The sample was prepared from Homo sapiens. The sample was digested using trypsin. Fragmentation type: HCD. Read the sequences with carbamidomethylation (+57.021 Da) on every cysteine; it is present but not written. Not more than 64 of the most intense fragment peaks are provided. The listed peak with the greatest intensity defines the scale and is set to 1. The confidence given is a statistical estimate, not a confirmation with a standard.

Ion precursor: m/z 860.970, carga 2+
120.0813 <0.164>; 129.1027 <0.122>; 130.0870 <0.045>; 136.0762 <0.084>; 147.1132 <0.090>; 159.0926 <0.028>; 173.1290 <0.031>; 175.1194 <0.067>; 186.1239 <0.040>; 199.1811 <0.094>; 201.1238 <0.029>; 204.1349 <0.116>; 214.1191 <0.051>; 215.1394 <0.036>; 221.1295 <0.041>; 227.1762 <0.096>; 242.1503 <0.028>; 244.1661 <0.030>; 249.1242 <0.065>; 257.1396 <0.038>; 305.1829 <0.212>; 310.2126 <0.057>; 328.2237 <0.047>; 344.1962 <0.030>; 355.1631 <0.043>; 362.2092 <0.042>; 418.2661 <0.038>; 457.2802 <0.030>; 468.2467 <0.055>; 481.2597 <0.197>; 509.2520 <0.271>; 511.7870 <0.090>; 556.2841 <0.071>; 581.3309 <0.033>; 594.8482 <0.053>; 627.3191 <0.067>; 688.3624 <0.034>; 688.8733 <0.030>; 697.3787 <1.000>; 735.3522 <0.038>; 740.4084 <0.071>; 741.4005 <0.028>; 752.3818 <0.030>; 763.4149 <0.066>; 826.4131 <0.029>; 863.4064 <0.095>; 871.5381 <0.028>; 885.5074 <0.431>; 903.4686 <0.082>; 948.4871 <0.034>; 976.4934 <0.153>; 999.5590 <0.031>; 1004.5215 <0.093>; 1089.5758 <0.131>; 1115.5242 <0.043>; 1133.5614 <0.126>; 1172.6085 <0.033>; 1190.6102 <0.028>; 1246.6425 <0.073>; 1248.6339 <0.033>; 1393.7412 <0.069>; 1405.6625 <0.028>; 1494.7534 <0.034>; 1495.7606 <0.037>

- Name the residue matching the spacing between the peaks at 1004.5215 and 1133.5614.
  The gap amounts to 129.0399; the matching residue is glutamate (E) at residue mass 129.0426.

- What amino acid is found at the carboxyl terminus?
  That is lysine (K).

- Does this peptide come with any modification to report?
  Modifications to report: none.

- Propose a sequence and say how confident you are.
  ILTFLETYLASGHQK
Reliability: 99%
Other possibilities: -

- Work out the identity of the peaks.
  120.0813 = immonium F; 129.1027 = y1-H2O; 130.0870 = y1-NH3; 136.0762 = immonium Y; 147.1132 = y1; 199.1811 = a2; 227.1762 = b2; 310.2126 = b3-H2O; 328.2237 = b3; 344.1962 = LTF-H2O internal; 362.2092 = LTF internal; 457.2802 = b4-H2O; 556.2841 = y5; 627.3191 = y6; 688.3624 = y12-H2O(2+); 740.4084 = y7; 903.4686 = y8; 1004.5215 = y9; 1133.5614 = y10; 1246.6425 = y11; 1494.7534 = y13; 1495.7606 = y13 M+1

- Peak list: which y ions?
  y1, y5, y6, y7, y8, y9, y10, y11 and y13.

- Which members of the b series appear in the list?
  b2 and b3.

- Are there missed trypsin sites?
  No, none.

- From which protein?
  T-complex protein 11-like protein 1 (TCP11L1, Q9NUJ3), residues 446 to 460.